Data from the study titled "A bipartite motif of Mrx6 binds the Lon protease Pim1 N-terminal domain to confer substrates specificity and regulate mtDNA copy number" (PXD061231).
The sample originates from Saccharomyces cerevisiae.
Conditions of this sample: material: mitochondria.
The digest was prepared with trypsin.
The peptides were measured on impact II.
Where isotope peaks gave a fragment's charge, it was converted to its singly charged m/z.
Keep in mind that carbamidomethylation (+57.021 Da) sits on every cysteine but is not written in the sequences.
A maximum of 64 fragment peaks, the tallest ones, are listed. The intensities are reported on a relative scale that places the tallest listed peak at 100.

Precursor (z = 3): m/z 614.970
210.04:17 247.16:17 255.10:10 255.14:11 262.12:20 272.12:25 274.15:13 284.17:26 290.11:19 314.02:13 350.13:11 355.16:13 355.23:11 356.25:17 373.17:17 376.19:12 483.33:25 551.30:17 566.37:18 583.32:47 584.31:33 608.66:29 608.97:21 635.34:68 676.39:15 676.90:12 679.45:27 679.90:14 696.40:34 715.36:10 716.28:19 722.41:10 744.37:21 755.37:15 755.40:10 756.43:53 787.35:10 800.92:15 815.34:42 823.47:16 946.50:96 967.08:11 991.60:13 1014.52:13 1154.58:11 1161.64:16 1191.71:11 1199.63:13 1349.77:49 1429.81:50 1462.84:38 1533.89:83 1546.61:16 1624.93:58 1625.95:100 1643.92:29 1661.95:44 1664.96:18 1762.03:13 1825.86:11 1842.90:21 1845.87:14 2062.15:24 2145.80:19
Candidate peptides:
1) HWNYDVFNALGLEHK, 90%
PTMs: none
Elemental formula: C86H119N23O23
Theoretical neutral mass: 1841.8849 Da
Intensity explained: 14%
Backbone bonds with an ion: 5 of 14
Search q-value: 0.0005
Protein's organism: Saccharomyces cerevisiae
Stretches of unproven order: H1-D5, F7-A9, G11-E13, H14-K15
Labelled peaks:
583.32  y5
815.34  b6
696.40  y6
284.17  y2
608.97  precursor-H2O^3
716.28  b5
255.14  y4-NH3^2
350.13  b5-NH3^2
787.35  a6